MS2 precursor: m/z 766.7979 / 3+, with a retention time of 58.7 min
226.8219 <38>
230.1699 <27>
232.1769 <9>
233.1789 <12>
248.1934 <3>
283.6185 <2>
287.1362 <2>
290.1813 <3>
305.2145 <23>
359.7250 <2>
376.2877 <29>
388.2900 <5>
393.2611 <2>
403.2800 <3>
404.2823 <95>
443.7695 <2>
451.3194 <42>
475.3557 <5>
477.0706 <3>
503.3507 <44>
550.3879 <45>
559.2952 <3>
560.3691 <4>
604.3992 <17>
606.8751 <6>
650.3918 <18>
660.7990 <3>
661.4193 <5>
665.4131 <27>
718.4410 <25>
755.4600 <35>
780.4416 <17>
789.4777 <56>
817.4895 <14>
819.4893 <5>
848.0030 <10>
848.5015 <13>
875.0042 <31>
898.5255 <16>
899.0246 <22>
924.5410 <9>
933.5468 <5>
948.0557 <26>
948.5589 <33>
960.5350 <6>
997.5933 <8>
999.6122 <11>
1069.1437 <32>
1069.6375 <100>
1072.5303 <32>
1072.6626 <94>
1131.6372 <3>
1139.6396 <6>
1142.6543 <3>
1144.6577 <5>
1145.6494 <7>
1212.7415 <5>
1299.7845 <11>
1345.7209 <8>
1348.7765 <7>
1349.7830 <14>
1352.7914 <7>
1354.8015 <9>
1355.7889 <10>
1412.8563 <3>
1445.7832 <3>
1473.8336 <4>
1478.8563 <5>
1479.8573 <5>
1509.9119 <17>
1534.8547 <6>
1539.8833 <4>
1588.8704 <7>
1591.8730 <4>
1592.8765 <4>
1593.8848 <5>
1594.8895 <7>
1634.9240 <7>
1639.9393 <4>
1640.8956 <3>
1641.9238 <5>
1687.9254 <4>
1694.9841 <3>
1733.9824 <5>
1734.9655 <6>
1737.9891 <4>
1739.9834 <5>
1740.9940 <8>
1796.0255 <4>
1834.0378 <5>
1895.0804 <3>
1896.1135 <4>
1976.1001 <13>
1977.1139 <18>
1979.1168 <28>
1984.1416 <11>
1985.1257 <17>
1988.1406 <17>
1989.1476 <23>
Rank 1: [+304.2071]-VVTGGAPISK[+304.2071]DDVK[+304.2071], probability 0.99
Calculated monoisotopic mass: 2297.3776 Da | Mass error: -2.5 ppm | Explained intensity: 51% | Bonds covered: 13 of 13 | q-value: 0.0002 | Protein: AMP-ligase (Bd3151, Q6MIK4) | Stretches of unproven order: none
Assignments:
ion	m/z
internal-TGGA	287.1362
whole tag	305.2145
a1	376.2877
b1	404.2823
y1	451.3194
a2	475.3557
b2	503.3507
y2	550.3879
b3	604.3992
y5++	606.8751
y6++	650.3918
b4	661.4193
y3	665.4131
b5	718.4410
y8++	755.4600
y4	780.4416
b6	789.4777
b11++	817.4895
y10++	819.4893
y11++	848.0030
y11++ iso1	848.5015
b12++	875.0042
y12++	898.5255
y12++ iso1	899.0246
b13++	924.5410
y13++	948.0557
y13++ iso1	948.5589
internal-PISK[+304.2071]DD	960.5350
b8	999.6122
y5	1212.7415
y6	1299.7845
y7	1412.8563
y8	1509.9119
y11	1694.9841
y12	1796.0255

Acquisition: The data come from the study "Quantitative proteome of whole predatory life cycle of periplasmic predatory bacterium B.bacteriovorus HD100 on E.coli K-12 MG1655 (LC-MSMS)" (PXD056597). The analysed material came from Bdellovibrio bacteriovorus HD100. Recorded for this sample: strain: HD100 and K-12 MG1655; material: cell pellet; genotype: wild type; medium: Ca/HEPES buffer. Digested with trypsin. The spectra were recorded on Orbitrap Fusion Lumos.